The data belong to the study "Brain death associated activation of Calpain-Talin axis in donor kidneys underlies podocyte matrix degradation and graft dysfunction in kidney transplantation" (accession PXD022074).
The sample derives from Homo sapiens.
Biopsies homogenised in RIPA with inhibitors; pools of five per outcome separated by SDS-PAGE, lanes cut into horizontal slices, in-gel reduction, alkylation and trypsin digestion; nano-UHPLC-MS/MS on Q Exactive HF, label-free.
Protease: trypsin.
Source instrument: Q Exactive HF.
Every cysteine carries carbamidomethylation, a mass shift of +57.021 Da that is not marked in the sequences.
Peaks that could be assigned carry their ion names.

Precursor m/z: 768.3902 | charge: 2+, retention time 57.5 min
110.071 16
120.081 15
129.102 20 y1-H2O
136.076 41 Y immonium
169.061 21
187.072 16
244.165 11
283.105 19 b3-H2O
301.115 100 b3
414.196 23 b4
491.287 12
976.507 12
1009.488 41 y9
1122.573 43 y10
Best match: DGQLLPSSNYSNIK, 60%
Precursor neutral mass: 1534.766 Da